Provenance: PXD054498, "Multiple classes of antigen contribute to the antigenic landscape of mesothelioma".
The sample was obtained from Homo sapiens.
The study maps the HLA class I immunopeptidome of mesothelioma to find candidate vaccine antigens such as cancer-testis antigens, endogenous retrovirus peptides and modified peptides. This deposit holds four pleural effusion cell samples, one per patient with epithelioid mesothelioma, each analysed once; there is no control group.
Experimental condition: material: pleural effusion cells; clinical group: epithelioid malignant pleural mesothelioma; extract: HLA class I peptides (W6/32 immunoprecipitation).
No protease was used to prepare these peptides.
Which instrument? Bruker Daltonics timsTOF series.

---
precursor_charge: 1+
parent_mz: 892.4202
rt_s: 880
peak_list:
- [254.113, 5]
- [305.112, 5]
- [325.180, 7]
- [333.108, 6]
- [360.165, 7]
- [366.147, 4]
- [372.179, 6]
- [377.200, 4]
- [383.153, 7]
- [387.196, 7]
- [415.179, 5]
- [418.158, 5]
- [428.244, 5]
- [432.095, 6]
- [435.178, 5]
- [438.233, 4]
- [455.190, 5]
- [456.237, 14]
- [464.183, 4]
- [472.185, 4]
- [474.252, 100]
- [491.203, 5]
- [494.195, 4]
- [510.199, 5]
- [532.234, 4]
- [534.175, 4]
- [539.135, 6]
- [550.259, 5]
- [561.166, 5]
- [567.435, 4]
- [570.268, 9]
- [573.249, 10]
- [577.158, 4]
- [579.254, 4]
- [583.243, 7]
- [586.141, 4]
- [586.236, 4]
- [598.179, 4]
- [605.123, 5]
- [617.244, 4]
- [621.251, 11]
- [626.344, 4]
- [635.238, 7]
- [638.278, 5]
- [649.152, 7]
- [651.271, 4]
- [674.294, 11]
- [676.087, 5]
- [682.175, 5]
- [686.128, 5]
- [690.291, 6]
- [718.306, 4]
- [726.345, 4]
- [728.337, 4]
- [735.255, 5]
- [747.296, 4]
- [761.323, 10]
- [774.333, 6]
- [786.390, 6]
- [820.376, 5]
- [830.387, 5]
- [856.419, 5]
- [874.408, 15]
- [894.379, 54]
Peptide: TSTEPGTSL, probability 99%
Modifications: none
Chemical formula: C36H61N9O17
Calculated monoisotopic mass: 891.4185 Da
Mass error: -6.3 ppm
Bonds covered: 5 of 8
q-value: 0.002
Protein's organism: Homo sapiens
Measured neutral mass: 891.413 Da
Order taken from the database: T1-E4
Ions assigned: 377.20 -> y4; 474.25 -> y5; 573.25 -> b6; 674.29 -> b7; 761.32 -> b8; 456.24 -> y5-H2O; 874.41 -> precursor-H2O; 415.18 -> internal-STEP